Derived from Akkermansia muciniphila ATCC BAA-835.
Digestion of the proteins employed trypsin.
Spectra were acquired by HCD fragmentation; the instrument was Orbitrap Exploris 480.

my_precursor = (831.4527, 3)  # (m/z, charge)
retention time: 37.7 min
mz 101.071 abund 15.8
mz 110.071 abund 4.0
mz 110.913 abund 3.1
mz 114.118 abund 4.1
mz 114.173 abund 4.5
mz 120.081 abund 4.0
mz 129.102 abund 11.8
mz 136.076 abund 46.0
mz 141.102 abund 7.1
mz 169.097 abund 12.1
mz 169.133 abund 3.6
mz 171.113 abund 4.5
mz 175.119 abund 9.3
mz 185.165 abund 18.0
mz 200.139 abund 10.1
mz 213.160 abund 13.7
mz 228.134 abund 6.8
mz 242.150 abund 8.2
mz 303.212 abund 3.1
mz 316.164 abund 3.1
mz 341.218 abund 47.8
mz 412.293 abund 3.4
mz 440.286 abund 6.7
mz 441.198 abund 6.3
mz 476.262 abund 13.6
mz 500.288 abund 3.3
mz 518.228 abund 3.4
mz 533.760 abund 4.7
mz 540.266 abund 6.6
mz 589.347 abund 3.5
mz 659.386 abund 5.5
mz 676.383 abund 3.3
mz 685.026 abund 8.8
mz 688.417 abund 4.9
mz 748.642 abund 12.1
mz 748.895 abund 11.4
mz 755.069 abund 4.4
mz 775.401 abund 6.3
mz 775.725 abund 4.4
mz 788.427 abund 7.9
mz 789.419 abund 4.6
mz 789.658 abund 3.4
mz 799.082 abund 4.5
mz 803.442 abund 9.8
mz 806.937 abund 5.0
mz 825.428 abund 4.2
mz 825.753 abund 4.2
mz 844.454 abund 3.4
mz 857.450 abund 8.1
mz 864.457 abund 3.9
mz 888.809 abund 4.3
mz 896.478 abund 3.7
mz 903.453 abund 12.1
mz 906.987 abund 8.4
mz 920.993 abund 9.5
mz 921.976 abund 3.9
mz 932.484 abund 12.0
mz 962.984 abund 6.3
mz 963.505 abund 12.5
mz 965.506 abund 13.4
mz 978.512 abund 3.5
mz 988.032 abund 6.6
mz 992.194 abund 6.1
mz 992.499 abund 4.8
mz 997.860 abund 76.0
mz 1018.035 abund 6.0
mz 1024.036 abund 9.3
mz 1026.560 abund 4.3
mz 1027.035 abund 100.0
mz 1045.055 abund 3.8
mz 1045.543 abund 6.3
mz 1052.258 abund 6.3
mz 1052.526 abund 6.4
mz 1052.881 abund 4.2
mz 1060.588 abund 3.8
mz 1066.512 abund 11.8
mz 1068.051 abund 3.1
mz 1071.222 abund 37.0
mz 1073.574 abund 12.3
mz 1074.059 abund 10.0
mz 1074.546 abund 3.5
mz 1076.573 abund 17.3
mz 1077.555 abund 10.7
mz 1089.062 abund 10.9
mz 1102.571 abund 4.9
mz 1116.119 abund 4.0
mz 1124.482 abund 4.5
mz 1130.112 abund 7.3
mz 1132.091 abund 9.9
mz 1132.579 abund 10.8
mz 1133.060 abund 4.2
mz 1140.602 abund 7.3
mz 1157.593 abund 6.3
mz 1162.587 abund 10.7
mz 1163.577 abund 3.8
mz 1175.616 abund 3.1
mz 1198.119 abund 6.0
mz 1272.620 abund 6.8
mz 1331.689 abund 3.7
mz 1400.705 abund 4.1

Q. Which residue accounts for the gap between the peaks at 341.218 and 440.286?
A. A gap of 99.068 fits valine (V), residue mass 99.068.

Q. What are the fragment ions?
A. 101.071 = immonium Q; 110.071 = immonium H; 129.102 = y1-H2O; 185.165 = a2; 213.160 = b2; 303.212 = y2; 341.218 = b3; 412.293 = a4; 440.286 = b4; 441.198 = internal PDID; 476.262 = y8-H2O^2+; 540.266 = internal PDIDV; 659.386 = b12-H2O^2+; 676.383 = y5; 748.895 = y13-NH3^2+; 806.937 = y14^2+; 864.457 = y15^2+; 920.993 = y16^2+; 978.512 = y17^2+; 1018.035 = y18-H2O^2+; 1026.560 = y9; 1027.035 = y18^2+; 1068.051 = y19-NH3^2+; 1076.573 = y19^2+; 1132.091 = y20-NH3^2+; 1140.602 = y20^2+; 1157.593 = y10; 1272.620 = y11; 1400.705 = y12

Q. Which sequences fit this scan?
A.
- VLQVPDIDVLKDMGHGVLMERK (99%)

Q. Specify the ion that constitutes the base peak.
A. The peak at m/z 1027.035 is the ion y18^2+, which here means the last 18 residues (PDIDVLKDMGHGVLMERK), charge 2+.

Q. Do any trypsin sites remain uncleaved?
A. Cleavage did not occur after K11 and R21; the total is 2.